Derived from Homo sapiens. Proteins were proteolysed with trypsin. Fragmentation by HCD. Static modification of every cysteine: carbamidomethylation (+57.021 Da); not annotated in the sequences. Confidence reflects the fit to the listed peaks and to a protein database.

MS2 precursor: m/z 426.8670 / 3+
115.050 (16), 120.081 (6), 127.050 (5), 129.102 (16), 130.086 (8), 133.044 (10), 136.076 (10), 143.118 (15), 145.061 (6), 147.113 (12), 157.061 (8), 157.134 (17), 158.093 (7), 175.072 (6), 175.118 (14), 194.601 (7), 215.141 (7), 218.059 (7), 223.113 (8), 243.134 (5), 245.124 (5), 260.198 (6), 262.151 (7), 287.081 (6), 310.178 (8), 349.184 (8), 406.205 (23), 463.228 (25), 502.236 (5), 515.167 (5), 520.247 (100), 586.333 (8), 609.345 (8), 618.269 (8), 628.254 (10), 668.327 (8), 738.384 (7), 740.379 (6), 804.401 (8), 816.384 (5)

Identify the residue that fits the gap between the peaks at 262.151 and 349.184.
Gap of 87.033 observed, consistent with residue mass 87.032 for serine (S).

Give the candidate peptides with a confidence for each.
GSCGIGGGIGGGSSR
ID confidence: secure, 99%
Other candidates: -

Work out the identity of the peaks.
int(GG): 115.05
b2-H2O: 127.05
imm. C(cam): 133.04
b2: 145.06
int(SS-H2O): 157.06
y1-NH3: 158.09
int(SS): 175.07
y1: 175.12
y4-H2O++: 194.60
int(CG): 218.06
y5-H2O++: 223.11
y2-NH3: 245.12
y2: 262.15
b3-H2O: 287.08
y3: 349.18
y4: 406.21
y5: 463.23
y6-H2O: 502.24
y6: 520.25
b8-H2O: 628.25
y10: 804.40

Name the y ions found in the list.
y1, y2, y3, y4, y5, y6 and y10.

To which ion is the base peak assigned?
m/z 520.247 represents y6, namely the last 6 residues (GGGSSR), charge 1+.